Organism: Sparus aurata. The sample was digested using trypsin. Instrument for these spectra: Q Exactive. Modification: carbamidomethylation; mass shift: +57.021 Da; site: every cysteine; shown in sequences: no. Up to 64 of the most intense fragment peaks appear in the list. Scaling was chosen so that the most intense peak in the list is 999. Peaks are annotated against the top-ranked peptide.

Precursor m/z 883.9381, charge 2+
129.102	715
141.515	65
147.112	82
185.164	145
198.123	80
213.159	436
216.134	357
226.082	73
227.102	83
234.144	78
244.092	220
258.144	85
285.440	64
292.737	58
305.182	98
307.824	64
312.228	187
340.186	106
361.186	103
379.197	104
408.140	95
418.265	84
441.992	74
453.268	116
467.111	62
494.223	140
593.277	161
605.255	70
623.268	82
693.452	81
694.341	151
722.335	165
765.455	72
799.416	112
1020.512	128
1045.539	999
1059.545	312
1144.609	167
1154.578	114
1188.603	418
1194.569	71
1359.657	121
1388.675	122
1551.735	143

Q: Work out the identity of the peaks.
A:
- 147.112: y1 +K
- 593.277: y5
- 1045.539: y9
- 1144.609: y10 +V
- 1388.675: y12 +DE
- 1551.735: y13 +Y
- 216.134: b2 +SK
- 379.197: b3 +Y
- 494.223: b4 +D
- 623.268: b5 +E
- 722.335: b6 +V
- 129.102: y1-H2O
- 258.144: y2-H2O
- 198.123: b2-H2O
- 361.186: b3-H2O
- 605.255: b5-H2O
- 694.341: a6
- 340.186: internal PEL
- 408.140: internal YDE
- 453.268: internal PELL

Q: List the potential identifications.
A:
- SKYDEVPELLSETEK, probability 99%

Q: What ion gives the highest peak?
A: The peak at m/z 1045.539 is assigned to y9, which represents the last 9 residues (PELLSETEK), charge 1+.

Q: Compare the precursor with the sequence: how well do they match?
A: The calculated m/z is 883.9384, so the error is -0.3 ppm.

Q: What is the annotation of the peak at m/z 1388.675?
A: The m/z 1388.675 peak is y12, meaning the last 12 residues (DEVPELLSETEK), charge 1+.

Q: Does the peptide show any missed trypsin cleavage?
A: 1, located after K2.